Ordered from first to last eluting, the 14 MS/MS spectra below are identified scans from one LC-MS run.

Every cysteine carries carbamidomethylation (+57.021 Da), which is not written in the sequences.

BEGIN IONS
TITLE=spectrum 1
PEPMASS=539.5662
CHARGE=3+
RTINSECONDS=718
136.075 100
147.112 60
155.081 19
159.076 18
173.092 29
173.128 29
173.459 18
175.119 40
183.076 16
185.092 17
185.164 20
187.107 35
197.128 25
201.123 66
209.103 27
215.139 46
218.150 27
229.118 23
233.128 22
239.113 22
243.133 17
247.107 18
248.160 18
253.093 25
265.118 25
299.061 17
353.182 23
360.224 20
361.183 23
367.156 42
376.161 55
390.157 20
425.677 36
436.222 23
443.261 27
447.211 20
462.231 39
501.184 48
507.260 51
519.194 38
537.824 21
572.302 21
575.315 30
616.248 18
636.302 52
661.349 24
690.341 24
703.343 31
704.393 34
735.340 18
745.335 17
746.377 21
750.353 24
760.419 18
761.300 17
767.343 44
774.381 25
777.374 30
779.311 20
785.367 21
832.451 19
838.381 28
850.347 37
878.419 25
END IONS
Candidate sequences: {"EHHDPYAMEAAM[Oxidation]AK": "high, 99%"}
Elemental formula: C68H101N19O23S2; Calculated mass: 1615.6759 Da; Precursor error: +0.5 ppm; Intensity explained: 43%; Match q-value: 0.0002; Precursor neutral mass: 1615.677 Da
Interpreted peaks: 147.112 -> y1+, 218.150 -> y2+, 436.222 -> y4+, 507.260 -> y5+, 636.302 -> y6+, 767.343 -> y7+, 838.381 -> y8+, 519.194 -> b4+, 616.248 -> b5+, 779.311 -> b6+, 390.157 -> b6++, 850.347 -> b7+, 425.677 -> b7++, 201.123 -> y2-NH3+, 443.261 -> y5-CH4SO+, 572.302 -> y6-CH4SO+, 703.343 -> y7-CH4SO+, 774.381 -> y8-CH4SO+, 501.184 -> b4-H2O+, 761.300 -> b6-H2O+, 239.113 -> a2+, 136.075 -> Y immonium

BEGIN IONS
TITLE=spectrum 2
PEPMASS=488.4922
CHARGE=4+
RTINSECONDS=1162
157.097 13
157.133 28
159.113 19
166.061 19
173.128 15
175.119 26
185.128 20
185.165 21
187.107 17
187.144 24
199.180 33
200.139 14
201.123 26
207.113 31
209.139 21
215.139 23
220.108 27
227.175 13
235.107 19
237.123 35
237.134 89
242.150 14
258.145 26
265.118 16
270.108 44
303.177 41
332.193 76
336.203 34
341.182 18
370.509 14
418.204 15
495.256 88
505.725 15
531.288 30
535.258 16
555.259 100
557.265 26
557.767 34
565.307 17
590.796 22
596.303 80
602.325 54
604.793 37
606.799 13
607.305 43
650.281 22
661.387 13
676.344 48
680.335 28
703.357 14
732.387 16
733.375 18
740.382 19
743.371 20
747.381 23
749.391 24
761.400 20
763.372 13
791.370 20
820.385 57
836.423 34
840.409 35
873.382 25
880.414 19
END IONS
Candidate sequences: {"VHVHTEHPGDVFTYGQK": "high, 99%"}
Elemental formula: C88H127N25O26; Calculated mass: 1949.9384 Da; Precursor error: +0.7 ppm; Intensity explained: 36%; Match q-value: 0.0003; Precursor neutral mass: 1949.940 Da
Interpreted peaks: 332.193 -> y3+, 495.256 -> y4+, 596.303 -> y5+, 743.371 -> y6+, 237.134 -> b2+, 336.203 -> b3+, 703.357 -> b6+, 840.409 -> b7+, 555.259 -> b10++, 370.509 -> b10+++, 604.793 -> b11++, 258.145 -> y2-NH3+, 209.139 -> a2+, 270.108 -> int PGD

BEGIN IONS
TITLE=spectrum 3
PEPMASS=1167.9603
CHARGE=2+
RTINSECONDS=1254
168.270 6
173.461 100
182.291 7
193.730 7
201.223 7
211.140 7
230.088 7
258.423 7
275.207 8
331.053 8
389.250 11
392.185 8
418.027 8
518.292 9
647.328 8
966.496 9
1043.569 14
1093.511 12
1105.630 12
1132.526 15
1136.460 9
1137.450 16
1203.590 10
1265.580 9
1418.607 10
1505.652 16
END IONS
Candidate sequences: {"GMGTCCVSGCGDIAM[Oxidation]DEENKK": "fairly high, 85%", "anything else": "very low, 15%"}
Elemental formula: C88H147N27O37S5; Calculated mass: 2333.9055 Da; Precursor error: +0.2 ppm; Intensity explained: 21%; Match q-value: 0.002; Precursor neutral mass: 2333.906 Da
Interpreted peaks: 275.207 -> y2+, 389.250 -> y3+, 518.292 -> y4+, 647.328 -> y5+, 1093.511 -> y9+, 1265.580 -> y11+, 1505.652 -> y14-CH4SO+

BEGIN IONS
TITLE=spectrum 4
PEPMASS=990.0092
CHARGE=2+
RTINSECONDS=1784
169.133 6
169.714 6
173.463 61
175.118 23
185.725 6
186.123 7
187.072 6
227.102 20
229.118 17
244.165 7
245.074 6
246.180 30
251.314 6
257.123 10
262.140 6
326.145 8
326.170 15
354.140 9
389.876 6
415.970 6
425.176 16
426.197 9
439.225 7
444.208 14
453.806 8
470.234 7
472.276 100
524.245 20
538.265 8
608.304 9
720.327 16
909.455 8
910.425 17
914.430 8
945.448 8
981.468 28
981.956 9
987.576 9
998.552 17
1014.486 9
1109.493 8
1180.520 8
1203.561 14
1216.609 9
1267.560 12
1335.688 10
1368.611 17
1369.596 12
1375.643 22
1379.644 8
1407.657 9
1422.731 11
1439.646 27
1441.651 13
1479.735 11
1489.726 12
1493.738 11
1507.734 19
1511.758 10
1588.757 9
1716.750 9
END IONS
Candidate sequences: {"VENTISHEAPTQSIPEVK": "fairly high, 90%"}
Elemental formula: C85H139N23O31; Calculated mass: 1978.0007 Da; Precursor error: +1.6 ppm; Intensity explained: 40%; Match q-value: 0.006; Precursor neutral mass: 1978.004 Da
Interpreted peaks: 246.180 -> y2+, 472.276 -> y4+, 998.552 -> y9+, 1335.688 -> y12+, 1422.731 -> y13+, 229.118 -> b2+, 444.208 -> b4+, 910.425 -> b8+, 981.468 -> b9+, 1507.734 -> b14+, 426.197 -> b4-H2O+, 1489.726 -> b14-H2O+, 1479.735 -> a14+, 326.170 -> int PEV, 354.140 -> int SHE, 425.176 -> int SHEA

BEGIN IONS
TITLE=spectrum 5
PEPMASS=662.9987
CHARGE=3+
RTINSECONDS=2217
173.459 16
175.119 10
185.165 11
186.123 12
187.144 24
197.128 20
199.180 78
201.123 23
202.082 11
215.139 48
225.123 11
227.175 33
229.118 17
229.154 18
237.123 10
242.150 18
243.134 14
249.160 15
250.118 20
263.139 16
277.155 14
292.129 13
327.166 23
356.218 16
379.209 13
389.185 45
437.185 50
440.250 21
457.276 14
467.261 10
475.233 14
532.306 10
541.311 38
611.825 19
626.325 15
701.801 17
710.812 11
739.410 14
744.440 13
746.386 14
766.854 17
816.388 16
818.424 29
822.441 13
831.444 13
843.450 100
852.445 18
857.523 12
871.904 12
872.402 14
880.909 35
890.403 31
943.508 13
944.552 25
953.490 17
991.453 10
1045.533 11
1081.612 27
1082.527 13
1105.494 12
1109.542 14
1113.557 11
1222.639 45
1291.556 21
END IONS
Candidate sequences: {"LIEVIQGENTPDEMRDK": "fairly high, 90%"}
Elemental formula: C83H139N23O31S; Calculated mass: 1985.9728 Da; Precursor error: +0.7 ppm; Intensity explained: 23%; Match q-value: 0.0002; Precursor neutral mass: 1985.974 Da
Interpreted peaks: 890.403 -> y7+, 991.453 -> y8+, 1105.494 -> y9+, 1291.556 -> y11+, 766.854 -> y13++, 816.388 -> y14++, 880.909 -> y15++, 227.175 -> b2+, 356.218 -> b3+, 701.801 -> y12-NH3++, 871.904 -> y15-H2O++, 199.180 -> a2+, 872.402 -> y15-H2O++ iso1

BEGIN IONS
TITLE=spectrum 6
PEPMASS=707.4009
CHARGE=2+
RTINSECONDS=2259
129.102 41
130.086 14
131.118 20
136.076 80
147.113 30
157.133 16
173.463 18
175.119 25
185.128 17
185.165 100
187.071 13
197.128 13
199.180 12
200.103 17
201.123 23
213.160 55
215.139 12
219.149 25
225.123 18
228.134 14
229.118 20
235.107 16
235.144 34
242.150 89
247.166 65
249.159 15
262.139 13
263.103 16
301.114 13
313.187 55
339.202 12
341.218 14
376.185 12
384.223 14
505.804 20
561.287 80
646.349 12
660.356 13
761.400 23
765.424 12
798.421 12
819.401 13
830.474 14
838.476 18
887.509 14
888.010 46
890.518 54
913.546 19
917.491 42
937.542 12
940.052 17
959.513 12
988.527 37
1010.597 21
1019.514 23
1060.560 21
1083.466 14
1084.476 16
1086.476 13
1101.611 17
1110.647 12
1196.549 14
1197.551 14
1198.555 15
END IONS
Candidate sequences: {"IAQLAGVTVPESTK": "high, 99%"}
Elemental formula: C62H108N16O21; Calculated mass: 1412.7875 Da; Precursor error: -0.2 ppm; Intensity explained: 32%; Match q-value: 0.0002; Precursor neutral mass: 1412.787 Da
Interpreted peaks: 147.113 -> y1+, 561.287 -> y5+, 660.356 -> y6+, 761.400 -> y7+, 917.491 -> y9+, 988.527 -> y10+, 1101.611 -> y11+, 185.128 -> b2+, 313.187 -> b3+, 129.102 -> y1-H2O+, 130.086 -> y1-NH3+, 157.133 -> a2+, 228.134 -> int AGV, 242.150 -> int LAG, 341.218 -> int LAGV, 384.223 -> int AQLA

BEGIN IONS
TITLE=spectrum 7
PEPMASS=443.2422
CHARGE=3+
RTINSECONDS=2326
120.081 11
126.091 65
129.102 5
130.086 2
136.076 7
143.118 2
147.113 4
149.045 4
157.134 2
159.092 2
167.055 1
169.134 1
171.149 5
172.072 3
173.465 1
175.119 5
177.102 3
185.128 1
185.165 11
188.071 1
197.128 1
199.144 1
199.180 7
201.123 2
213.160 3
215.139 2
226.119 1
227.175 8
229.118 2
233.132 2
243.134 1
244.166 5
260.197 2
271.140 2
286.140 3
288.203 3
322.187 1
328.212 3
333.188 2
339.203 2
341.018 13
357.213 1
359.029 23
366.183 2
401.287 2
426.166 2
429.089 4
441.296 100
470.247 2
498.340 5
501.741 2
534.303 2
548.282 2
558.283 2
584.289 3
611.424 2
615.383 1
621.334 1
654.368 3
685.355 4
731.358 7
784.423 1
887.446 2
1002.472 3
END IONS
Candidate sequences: {"VILDGVFNHTGR": "fairly high, 90%"}
Elemental formula: C59H94N18O17; Calculated mass: 1326.7044 Da; Precursor error: +0.3 ppm; Intensity explained: 14%; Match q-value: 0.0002; Precursor neutral mass: 1326.705 Da
Interpreted peaks: 175.119 -> y1+, 333.188 -> y3+, 470.247 -> y4+, 584.289 -> y5+, 731.358 -> y6+, 366.183 -> y6++, 887.446 -> y8+, 1002.472 -> y9+, 501.741 -> y9++, 558.283 -> y10++, 213.160 -> b2+, 185.165 -> a2+, 120.081 -> F immonium

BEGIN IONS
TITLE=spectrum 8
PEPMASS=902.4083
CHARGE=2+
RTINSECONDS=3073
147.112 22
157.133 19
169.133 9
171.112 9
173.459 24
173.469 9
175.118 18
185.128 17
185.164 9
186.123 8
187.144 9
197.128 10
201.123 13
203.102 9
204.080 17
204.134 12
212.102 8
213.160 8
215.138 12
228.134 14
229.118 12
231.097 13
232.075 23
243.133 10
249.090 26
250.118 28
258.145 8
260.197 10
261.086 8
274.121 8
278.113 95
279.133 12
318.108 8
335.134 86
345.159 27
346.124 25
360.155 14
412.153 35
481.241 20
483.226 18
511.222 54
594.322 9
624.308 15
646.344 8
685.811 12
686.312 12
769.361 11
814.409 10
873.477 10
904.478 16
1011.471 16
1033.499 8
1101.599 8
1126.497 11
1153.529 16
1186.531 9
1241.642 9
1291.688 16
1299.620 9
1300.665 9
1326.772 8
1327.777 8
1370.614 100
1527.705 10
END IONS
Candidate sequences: {"CALCLENEGYLGGYGK": "fairly high, 90%"}
Elemental formula: C77H118N20O26S2; Calculated mass: 1802.7968 Da; Precursor error: +2.9 ppm; Intensity explained: 15%; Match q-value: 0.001; Precursor neutral mass: 1802.802 Da
Interpreted peaks: 147.112 -> y1+, 204.134 -> y2+, 481.241 -> y5+, 594.322 -> y6+, 814.409 -> y8+, 1186.531 -> y11+, 1299.620 -> y12+, 232.075 -> b2+, 345.159 -> b3+, 186.123 -> y2-H2O+, 204.080 -> a2+

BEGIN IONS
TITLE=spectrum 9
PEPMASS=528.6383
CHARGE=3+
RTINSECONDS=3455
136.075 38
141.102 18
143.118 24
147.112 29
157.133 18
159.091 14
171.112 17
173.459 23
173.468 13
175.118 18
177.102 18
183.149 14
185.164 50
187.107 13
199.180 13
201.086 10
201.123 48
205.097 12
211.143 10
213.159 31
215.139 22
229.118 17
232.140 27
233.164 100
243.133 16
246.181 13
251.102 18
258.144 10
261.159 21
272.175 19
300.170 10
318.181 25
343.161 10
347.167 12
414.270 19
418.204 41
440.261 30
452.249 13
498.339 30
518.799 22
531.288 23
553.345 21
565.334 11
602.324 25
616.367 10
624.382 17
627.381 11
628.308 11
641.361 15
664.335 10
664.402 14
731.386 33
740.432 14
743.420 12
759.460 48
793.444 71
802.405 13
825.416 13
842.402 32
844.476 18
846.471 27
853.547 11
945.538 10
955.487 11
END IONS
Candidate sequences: {"VADKLNVIDNLLEK": "fairly high, 90%"}
Elemental formula: C70H122N18O23; Calculated mass: 1582.8930 Da; Precursor error: +0.0 ppm; Intensity explained: 13%; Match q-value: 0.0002; Precursor neutral mass: 1582.893 Da
Interpreted peaks: 147.112 -> y1+, 616.367 -> y5+, 731.386 -> y6+, 844.476 -> y7+, 171.112 -> b2+, 641.361 -> b6+, 740.432 -> b7+, 300.170 -> y5-NH3++, 143.118 -> a2+, 258.144 -> a3+

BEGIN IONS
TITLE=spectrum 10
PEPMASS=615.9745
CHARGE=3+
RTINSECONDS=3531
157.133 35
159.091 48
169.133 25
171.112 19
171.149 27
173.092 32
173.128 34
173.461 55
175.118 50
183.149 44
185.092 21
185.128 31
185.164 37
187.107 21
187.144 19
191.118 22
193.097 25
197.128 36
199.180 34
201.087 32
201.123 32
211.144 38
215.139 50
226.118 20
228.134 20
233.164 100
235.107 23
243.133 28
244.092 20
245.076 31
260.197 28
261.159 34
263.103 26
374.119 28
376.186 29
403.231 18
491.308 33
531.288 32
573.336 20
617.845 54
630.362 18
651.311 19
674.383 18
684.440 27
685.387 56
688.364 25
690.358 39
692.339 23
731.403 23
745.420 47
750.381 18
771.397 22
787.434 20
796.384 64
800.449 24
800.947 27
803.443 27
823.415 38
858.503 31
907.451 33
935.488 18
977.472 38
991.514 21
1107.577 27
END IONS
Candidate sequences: {"AEFQLEHGFVDAVVER": "fairly high, 90%"}
Elemental formula: C83H124N22O26; Calculated mass: 1844.9057 Da; Precursor error: -2.2 ppm; Intensity explained: 13%; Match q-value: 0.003; Precursor neutral mass: 1844.902 Da
Interpreted peaks: 175.118 -> y1+, 403.231 -> y3+, 573.336 -> y5+, 688.364 -> y6+, 787.434 -> y7+, 991.514 -> y9+, 823.415 -> y14++, 201.087 -> b2+, 173.092 -> a2+

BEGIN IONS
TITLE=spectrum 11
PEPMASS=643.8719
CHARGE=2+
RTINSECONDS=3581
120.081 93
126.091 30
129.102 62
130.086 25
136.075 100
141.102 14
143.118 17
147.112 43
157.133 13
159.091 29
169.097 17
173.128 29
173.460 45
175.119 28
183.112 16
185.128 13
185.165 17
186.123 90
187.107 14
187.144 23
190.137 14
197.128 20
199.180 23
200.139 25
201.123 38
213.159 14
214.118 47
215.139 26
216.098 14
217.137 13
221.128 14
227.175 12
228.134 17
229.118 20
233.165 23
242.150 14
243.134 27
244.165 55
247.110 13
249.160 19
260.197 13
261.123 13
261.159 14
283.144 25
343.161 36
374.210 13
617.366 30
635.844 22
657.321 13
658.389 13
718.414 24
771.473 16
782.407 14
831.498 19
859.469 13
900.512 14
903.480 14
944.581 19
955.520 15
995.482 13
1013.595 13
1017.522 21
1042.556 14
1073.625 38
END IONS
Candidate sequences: {"NVELLTPYLPK": "high, 99%"}
Elemental formula: C61H99N13O17; Calculated mass: 1285.7282 Da; Precursor error: +0.8 ppm; Intensity explained: 37%; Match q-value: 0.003; Precursor neutral mass: 1285.729 Da
Interpreted peaks: 147.112 -> y1+, 244.165 -> y2+, 617.366 -> y5+, 718.414 -> y6+, 831.498 -> y7+, 944.581 -> y8+, 1073.625 -> y9+, 214.118 -> b2+, 343.161 -> b3+, 129.102 -> y1-H2O+, 130.086 -> y1-NH3+, 186.123 -> a2+, 374.210 -> int PYL, 136.075 -> Y immonium

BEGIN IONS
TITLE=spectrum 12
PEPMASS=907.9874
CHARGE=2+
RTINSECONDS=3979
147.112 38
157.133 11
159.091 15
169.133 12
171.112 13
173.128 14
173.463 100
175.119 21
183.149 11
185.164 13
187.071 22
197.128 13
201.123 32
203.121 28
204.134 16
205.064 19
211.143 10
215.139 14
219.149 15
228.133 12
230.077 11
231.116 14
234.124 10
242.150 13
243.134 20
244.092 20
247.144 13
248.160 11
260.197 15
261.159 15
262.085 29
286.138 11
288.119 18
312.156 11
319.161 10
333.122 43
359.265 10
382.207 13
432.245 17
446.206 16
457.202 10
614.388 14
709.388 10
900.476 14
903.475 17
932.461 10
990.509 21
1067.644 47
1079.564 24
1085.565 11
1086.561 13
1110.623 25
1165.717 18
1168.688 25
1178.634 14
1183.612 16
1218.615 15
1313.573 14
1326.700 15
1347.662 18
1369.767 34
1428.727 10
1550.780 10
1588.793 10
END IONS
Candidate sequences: {"M[Oxidation]GGALSNTPAADLGAIVIK": "high, 99%"}
Elemental formula: C78H135N21O26S; Calculated mass: 1813.9608 Da; Precursor error: -0.3 ppm; Intensity explained: 27%; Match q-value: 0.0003; Precursor neutral mass: 1813.960 Da
Interpreted peaks: 147.112 -> y1+, 260.197 -> y2+, 359.265 -> y3+, 1067.644 -> y11+, 1168.688 -> y12+, 1369.767 -> y14+, 205.064 -> b2+, 262.085 -> b3+, 333.122 -> b4+, 446.206 -> b5+, 382.207 -> b5-CH4SO+, 242.150 -> int GAL, 286.138 -> int DLG

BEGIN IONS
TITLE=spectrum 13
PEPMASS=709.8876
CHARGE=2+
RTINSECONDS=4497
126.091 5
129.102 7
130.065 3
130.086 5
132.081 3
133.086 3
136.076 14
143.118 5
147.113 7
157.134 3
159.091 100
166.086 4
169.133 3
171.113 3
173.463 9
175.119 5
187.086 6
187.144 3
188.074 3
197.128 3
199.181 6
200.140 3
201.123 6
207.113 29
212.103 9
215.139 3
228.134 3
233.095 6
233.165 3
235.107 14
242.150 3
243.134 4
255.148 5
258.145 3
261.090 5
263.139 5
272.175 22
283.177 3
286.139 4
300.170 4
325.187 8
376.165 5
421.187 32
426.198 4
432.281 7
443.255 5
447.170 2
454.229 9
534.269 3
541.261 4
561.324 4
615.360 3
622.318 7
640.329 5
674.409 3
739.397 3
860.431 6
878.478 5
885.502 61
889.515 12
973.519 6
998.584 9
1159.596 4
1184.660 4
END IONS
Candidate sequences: {"SFWIPNIESVVK": "high, 99%"}
Elemental formula: C68H103N15O18; Calculated mass: 1417.7606 Da; Precursor error: +0.1 ppm; Intensity explained: 67%; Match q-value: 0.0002; Precursor neutral mass: 1417.761 Da
Interpreted peaks: 147.113 -> y1+, 432.281 -> y4+, 561.324 -> y5+, 674.409 -> y6+, 885.502 -> y8+, 443.255 -> y8++, 998.584 -> y9+, 1184.660 -> y10+, 235.107 -> b2+, 421.187 -> b3+, 534.269 -> b4+, 129.102 -> y1-H2O+, 130.086 -> y1-NH3+, 207.113 -> a2+, 200.140 -> int NI-CO, 212.103 -> int PN, 215.139 -> int IE-CO, 228.134 -> int NI, 243.134 -> int IE, 272.175 -> int WI-CO, 300.170 -> int WI, 325.187 -> int IPN, 454.229 -> int PNIE, 541.261 -> int PNIES, 640.329 -> int PNIESV, 159.091 -> W immonium

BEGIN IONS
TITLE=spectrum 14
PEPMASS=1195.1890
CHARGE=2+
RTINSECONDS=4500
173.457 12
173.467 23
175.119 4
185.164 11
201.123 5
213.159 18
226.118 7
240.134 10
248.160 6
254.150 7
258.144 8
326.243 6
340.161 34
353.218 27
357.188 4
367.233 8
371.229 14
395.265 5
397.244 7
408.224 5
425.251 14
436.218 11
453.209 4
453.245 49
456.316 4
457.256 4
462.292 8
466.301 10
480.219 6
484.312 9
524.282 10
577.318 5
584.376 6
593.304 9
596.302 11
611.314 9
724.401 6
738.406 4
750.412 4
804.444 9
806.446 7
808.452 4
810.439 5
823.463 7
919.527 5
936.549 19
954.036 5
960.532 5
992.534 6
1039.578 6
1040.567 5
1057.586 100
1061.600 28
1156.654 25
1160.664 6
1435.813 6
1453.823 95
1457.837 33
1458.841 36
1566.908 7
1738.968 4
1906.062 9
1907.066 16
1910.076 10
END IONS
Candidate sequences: {"VLISAPAGNIPTVVPGVNLDTLTK": "high, 99%"}
Elemental formula: C108H185N27O33; Calculated mass: 2388.3628 Da; Precursor error: +0.3 ppm; Intensity explained: 66%; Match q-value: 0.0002; Precursor neutral mass: 2388.363 Da
Interpreted peaks: 248.160 -> y2+, 462.292 -> y4+, 577.318 -> y5+, 804.444 -> y7+, 960.532 -> y9+, 1057.586 -> y10+, 1156.654 -> y11+, 1453.823 -> y14+, 1566.908 -> y15+, 1906.062 -> y19+, 213.159 -> b2+, 326.243 -> b3+, 484.312 -> b5+, 823.463 -> b9+, 936.549 -> b10+, 1039.578 -> y10-H2O+, 1040.567 -> y10-NH3+, 1435.813 -> y14-H2O+, 395.265 -> b4-H2O+, 466.301 -> b5-H2O+, 806.446 -> b9-NH3+, 919.527 -> b10-NH3+, 1910.076 -> b20-H2O+, 185.164 -> a2+, 456.316 -> a5+, 201.123 -> int IS, 226.118 -> int PAG, 240.134 -> int APA, 254.150 -> int VPG, 340.161 -> int PAGN, 353.218 -> int VVPG, 397.244 -> int PTVV, 453.245 -> int PAGNI, 596.302 -> int PGVNLD, 1907.066 -> y19+ iso1

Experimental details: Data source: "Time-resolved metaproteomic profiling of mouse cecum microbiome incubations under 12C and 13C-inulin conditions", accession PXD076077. The sample was digested using trypsin. How were the spectra acquired? On Orbitrap Fusion, using HCD.